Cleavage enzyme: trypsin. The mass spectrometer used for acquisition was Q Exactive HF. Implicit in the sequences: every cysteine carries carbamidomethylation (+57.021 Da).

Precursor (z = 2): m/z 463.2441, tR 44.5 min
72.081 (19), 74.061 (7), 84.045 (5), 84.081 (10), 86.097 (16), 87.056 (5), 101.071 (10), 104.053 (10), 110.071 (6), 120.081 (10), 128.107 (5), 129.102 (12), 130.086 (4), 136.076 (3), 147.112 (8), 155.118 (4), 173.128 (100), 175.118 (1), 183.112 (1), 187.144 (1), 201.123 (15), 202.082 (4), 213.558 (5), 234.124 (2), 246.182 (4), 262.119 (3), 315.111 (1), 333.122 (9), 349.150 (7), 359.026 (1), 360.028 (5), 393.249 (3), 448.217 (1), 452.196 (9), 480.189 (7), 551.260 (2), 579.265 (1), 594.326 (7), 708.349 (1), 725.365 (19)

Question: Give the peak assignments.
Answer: 147.11 y1 +K, 246.18 y2 +V, 393.25 y3 +F, 594.33 y5 +SN, 725.37 y6 +M, 201.12 b2 +TV, 129.10 y1-H2O, 130.09 y1-NH3, 183.11 b2-H2O, 74.06 a1, 173.13 a2, 202.08 internal SN, 234.12 internal NF-CO, 262.12 internal NF, 315.11 internal MSN-H2O, 333.12 internal MSN, 349.15 internal SNF, 448.22 internal SNFV, 480.19 internal MSNF, 72.08 imm(V), 84.08 imm(K-NH3), 87.06 imm(N), 104.05 imm(M), 120.08 imm(F)

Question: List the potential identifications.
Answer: TVMSNFVK (almost certain)

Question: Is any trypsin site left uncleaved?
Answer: No missed cleavages.

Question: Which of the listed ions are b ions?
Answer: b2.

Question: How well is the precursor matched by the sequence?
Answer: The error is -0.3 ppm relative to the theoretical m/z of 463.2442.

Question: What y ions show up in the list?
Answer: y1, y2, y3, y5 and y6.